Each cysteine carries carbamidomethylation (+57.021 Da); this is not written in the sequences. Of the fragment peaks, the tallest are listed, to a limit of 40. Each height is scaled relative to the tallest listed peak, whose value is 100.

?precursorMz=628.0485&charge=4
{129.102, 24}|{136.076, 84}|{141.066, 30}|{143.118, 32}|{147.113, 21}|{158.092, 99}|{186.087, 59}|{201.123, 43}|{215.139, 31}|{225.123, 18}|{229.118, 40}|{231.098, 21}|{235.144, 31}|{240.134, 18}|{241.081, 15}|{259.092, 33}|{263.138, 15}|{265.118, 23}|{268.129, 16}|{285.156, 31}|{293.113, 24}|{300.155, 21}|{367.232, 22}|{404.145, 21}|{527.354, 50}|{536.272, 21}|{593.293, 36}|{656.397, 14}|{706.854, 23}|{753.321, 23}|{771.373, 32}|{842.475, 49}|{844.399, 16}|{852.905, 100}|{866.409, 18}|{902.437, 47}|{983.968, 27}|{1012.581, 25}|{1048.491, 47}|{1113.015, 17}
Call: NAVEEYVYEFRDKLCGPYEK
Probability correct: 0.99
Modifications: only the fixed ones
Formula: C113H165N27O36S
Mass error: +0.7 ppm
Share of listed intensity explained: 77%
Bond coverage: 13 of 19
Residues the ladder does not order: N1-A2, F10-K13, P17-E19
Peak annotations: [(129.102, "y1-18"), (136.076, "immonium Y"), (147.113, "y1"), (158.092, "a2"), (186.087, "b2"), (201.123, "internal-VE-28"), (229.118, "internal-VE"), (231.098, "internal-EE-28"), (235.144, "internal-YV-28"), (241.081, "internal-EE-18"), (259.092, "internal-EE"), (263.138, "internal-YV"), (265.118, "internal-EY-28"), (268.129, "b3-17"), (285.156, "b3"), (293.113, "internal-EY"), (300.155, "internal-AVE"), (536.272, "y4"), (593.293, "y5"), (706.854, "y11(2+)"), (753.321, "y6"), (771.373, "y12(2+)"), (844.399, "y13-17(2+)"), (852.905, "y13(2+)"), (866.409, "y7"), (902.437, "y14(2+)"), (983.968, "y15(2+)"), (1048.491, "y16(2+)"), (1113.015, "y17(2+)")]

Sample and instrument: In terms of species, the sample is from Homo sapiens. Sample conditions: clinical group: histologically normal; time: fetal; material: ovary; extract: basic reversed-phase peptide fractionation; method: basic reversed-phase fractionation, LTQ Orbitrap Elite; fraction: 16. Digestion protease: trypsin. Fragmentation method: HCD.